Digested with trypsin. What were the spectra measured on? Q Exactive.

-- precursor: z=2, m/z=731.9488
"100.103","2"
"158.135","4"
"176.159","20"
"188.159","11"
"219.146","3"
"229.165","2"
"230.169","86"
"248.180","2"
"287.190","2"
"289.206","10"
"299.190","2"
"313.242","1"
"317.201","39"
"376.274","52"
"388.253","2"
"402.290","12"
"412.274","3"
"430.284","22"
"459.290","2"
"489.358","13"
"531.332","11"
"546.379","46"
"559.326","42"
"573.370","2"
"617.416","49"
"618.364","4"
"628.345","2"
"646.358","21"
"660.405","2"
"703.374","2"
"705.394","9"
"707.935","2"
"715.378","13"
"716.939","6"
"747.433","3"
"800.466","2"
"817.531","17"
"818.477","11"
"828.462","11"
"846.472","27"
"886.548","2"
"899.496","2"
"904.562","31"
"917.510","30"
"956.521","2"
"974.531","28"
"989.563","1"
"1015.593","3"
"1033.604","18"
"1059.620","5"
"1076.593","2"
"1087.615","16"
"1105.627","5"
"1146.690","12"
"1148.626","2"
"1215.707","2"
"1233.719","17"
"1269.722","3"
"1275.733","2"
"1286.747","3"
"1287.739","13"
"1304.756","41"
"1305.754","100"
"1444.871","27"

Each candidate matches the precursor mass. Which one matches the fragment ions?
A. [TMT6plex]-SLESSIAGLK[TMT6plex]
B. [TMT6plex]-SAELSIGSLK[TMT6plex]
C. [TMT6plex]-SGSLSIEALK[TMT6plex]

Option A, [TMT6plex]-SLESSIAGLK[TMT6plex]. b and y ions with a match: 16 for A, 6 for B and 6 for C.

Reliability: 99%
What each peak is: whole tag at 230.169, a1 at 289.206, b1 at 317.201, y1 at 376.274, a2 at 402.290, b2-H2O at 412.274, b2 at 430.284, y2 at 489.358, a3 at 531.332, y3 at 546.379, b3 at 559.326, y4 at 617.416, a4 at 618.364, b4-H2O at 628.345, b4 at 646.358, b5-H2O at 715.378, y6 at 817.531, a6 at 818.477, b6-H2O at 828.462, b6 at 846.472, y7-H2O at 886.548, b7-H2O at 899.496, y7 at 904.562, b7 at 917.510, b8-H2O at 956.521, b8 at 974.531, y8-H2O at 1015.593, y8 at 1033.604, a9 at 1059.620, b9 at 1087.615, y9 at 1146.690